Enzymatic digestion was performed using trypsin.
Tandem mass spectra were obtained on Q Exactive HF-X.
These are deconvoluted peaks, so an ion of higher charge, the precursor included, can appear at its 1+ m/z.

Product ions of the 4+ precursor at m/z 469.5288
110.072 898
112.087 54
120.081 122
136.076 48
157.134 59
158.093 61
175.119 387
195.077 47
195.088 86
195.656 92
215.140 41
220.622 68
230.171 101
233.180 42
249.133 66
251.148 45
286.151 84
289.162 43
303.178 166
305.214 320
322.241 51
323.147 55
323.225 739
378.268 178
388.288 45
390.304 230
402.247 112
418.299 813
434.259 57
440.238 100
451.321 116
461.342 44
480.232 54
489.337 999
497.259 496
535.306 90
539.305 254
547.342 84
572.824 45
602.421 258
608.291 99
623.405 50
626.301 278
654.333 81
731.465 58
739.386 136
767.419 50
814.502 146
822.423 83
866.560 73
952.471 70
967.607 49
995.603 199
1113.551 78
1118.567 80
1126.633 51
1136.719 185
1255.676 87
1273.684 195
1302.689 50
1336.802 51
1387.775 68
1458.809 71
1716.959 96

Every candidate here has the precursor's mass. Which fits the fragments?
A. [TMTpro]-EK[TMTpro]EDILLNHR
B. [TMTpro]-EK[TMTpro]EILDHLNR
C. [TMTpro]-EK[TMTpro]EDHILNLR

The answer is B.

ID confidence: 99%
Identified fragments:
- 110.07: immonium H
- 112.09: immonium R-NH3
- 158.09: y1-NH3
- 175.12: y1
- 289.16: y2
- 305.21: whole tag
- 402.25: y3
- 434.26: b1
- 539.31: y4
- 654.33: y5
- 767.42: y6
- 866.56: b2
- 967.61: a3
- 995.60: b3
- 1336.80: b6